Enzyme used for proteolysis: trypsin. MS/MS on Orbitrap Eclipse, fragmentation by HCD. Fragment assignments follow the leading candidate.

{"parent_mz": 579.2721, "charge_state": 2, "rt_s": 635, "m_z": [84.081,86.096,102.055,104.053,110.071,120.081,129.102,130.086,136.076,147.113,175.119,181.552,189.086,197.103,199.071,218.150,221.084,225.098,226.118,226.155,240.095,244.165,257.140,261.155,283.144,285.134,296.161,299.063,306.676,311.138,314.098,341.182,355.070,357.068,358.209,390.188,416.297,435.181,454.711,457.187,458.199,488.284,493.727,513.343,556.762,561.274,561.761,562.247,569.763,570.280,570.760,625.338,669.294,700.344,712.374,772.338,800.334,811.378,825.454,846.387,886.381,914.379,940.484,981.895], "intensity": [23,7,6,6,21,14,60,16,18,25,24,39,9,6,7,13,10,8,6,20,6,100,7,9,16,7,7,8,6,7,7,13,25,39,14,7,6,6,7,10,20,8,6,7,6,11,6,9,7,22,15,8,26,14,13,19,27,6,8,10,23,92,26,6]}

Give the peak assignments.
147.113 (y1); 244.165 (y2); 358.209 (y3); 700.344 (y6); 458.199 (b4); 669.294 (b6); 800.334 (b7); 914.379 (b8); 129.102 (y1-H2O); 130.086 (y1-NH3); 226.155 (y2-H2O); 341.182 (y3-NH3); 811.378 (y7-H2O); 197.103 (b2-NH3); 772.338 (a7); 886.381 (a8); 570.760 (precursor-NH3++); 457.187 (internal-PNMN); 84.081 (immonium K-NH3); 102.055 (immonium E); 104.053 (immonium M)

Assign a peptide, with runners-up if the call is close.
  GRDEPNMNPK [very strong]

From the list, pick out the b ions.
b4, b6, b7 and b8.

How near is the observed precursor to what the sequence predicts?
Against the calculated m/z of 579.2720, the error is +0.1 ppm.

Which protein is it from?
Myoferlin (MYOF, Q9NZM1, Homo sapiens), residues 1986 to 1995; number of other genes with the same peptide: 1.

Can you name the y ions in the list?
y1, y2, y3 and y6.